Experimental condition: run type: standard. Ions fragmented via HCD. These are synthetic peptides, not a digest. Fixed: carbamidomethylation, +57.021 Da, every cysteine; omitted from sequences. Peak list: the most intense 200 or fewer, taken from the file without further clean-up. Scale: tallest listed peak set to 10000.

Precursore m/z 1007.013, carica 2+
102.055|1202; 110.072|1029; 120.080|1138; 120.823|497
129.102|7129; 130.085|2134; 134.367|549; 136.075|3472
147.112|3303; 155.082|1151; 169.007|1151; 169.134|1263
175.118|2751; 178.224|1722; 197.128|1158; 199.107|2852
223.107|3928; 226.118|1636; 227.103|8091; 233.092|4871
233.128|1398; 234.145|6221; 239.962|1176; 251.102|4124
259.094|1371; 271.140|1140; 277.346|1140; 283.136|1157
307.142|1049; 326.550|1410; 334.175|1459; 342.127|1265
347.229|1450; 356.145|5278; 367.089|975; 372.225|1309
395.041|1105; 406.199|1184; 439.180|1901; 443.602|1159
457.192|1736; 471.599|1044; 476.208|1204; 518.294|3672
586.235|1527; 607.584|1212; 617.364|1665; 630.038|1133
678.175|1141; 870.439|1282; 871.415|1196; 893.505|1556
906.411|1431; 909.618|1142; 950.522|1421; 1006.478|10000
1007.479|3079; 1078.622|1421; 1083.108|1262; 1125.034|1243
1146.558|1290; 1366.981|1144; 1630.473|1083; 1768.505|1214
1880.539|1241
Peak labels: y1 (147.112) | y2 (234.145) | y3 (347.229) | y5 (518.294) | y6 (617.364) | y8 (893.505) | y9 (950.522) | y10 (1078.622) | b2 (251.102) | y1-H2O (129.102) | y1-NH3 (130.085) | b2-H2O (233.092) | a2 (223.107) | internal VGN (271.140) | internal GYI (334.175) | internal PEE (356.145) | internal PEET (457.192) | internal PEETE (586.235) | Imm-E (102.055) | Imm-Y (136.075)
Interpretation: YSVPEETEKGYIVGNISK
Match confidence: confident
Also possible: none close
Mods: none
Elemental formula: C90H141N21O31
Theoretical neutral mass: 2012.0102 Da
Share of listed intensity explained: 44%
Bonds covered: 9 of 17
Neutral mass: 2012.011 Da
Order taken from the database: Y1-S2, V3-E8, Y11-I12, G14-N15